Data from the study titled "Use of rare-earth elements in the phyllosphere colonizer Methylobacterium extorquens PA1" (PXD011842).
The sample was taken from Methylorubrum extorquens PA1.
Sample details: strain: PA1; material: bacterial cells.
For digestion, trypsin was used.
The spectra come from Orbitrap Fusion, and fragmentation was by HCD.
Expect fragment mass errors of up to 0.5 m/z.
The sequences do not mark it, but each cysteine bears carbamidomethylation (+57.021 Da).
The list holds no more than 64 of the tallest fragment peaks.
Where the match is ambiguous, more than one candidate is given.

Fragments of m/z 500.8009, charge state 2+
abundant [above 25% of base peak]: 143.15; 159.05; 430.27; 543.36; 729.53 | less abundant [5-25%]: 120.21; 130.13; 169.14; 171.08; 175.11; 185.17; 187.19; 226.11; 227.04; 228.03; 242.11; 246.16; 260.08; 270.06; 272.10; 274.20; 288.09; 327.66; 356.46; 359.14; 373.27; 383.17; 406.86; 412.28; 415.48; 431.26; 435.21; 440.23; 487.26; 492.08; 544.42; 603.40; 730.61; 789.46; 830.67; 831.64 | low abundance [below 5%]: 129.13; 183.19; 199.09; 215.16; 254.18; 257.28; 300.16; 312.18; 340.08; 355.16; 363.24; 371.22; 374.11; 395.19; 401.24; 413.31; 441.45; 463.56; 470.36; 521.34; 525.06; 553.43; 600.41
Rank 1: GLTWLAIAR
ID confidence: 99%
Explained intensity: 61%
Bonds covered: 7 of 8
Order not fixed by the main ion series: G1-L2
Fragment annotation:
a2+ 143.15
imm(W) 159.05
b2+ 171.08
y1+ 175.11
y2+ 246.16
b3-H2O+ 254.18
b3+ 272.10
y3+ 359.14
y7-H2O++ 406.86
y4-H2O+ 412.28
y4+ 430.27
y4+ isotope 431.26
b4-H2O+ 440.23
y5+ 543.36
y5+ isotope 544.42
y6+ 729.53
y6+ isotope 730.61
y7+ 830.67
y7+ isotope 831.64